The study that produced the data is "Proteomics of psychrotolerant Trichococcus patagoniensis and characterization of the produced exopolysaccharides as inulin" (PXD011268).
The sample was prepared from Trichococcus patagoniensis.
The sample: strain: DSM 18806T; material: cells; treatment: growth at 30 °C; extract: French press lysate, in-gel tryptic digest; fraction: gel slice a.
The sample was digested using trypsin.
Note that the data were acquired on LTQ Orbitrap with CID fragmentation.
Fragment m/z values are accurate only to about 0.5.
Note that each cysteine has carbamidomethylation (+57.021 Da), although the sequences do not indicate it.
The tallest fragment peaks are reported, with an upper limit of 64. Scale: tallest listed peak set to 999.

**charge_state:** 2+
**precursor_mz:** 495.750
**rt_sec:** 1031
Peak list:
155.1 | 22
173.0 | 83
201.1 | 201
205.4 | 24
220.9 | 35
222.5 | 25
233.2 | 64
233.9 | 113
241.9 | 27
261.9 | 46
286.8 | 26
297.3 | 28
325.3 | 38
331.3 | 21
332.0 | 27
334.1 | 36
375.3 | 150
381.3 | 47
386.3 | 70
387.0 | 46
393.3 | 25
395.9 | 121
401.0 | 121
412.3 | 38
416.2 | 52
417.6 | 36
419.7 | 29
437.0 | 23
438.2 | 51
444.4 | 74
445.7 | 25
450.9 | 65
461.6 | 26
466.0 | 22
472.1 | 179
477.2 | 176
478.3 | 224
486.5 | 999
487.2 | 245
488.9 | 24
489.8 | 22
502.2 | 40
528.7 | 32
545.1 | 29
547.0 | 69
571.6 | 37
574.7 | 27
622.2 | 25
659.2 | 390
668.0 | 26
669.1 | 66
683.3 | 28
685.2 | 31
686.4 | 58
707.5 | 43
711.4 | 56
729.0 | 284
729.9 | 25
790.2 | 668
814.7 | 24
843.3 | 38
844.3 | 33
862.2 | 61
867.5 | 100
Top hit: AEMNTPLSK 98%
Modified residues: none
Monoisotopic mass: 989.4852 Da
Matched intensity: 46%
Bonds covered: 5 of 8
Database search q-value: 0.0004
From protein: Valine--tRNA ligase (valS, A0A2T5IR62)
Location: 741-749
Matched peaks: 486.5 p-H2O²⁺, 790.2 y_7, 659.2 y_6, 201.1 b_2, 395.9 y_7²⁺, 233.9 y_2, 173.0 a_2, 547.0 b_5, 545.1 y_5, 332.0 b_3